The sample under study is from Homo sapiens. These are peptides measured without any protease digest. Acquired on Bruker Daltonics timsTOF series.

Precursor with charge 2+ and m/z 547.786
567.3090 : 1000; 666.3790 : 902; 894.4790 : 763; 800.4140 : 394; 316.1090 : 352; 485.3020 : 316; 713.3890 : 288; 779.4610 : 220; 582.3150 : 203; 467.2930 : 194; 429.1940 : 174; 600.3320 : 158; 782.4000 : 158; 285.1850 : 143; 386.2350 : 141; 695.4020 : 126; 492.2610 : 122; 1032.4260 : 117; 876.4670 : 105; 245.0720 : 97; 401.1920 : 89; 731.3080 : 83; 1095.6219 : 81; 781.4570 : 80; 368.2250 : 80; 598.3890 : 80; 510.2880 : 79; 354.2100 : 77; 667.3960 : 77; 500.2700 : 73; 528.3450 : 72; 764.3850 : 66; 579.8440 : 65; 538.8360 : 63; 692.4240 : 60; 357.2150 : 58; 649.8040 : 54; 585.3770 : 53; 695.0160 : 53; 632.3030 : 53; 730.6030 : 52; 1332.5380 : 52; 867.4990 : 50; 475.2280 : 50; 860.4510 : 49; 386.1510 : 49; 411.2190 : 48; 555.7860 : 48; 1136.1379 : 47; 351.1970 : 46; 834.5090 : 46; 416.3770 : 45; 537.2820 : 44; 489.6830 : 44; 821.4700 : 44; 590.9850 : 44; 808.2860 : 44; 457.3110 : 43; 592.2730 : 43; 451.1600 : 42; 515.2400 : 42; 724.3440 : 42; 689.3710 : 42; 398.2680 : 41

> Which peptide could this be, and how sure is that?
AEDLVGKSLY (prob. 0.99)

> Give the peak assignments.
| m/z | ion |
|---|---|
| 510.2880 | y4 |
| 567.3090 | y5 +G |
| 666.3790 | y6 +V |
| 779.4610 | y7 +L |
| 894.4790 | y8 +D |
| 316.1090 | b3 +AED |
| 429.1940 | b4 +L |
| 713.3890 | b7 +VGK |
| 800.4140 | b8 +S |
| 876.4670 | y8-H2O |
| 782.4000 | b8-H2O |
| 245.0720 | ED internal |
| 285.1850 | VGK internal |
| 386.2350 | GKSL internal |
| 398.2680 | LVGK internal |

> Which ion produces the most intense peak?
m/z 567.3090 is identified as y5, representing the last 5 residues (GKSLY), charge 1+.

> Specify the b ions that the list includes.
b3, b4, b7 and b8.

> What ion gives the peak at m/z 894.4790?
Ion: y8. m/z: 894.4790. Corresponds to the last 8 residues (DLVGKSLY), charge 1+.

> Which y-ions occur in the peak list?
y4, y5, y6, y7 and y8.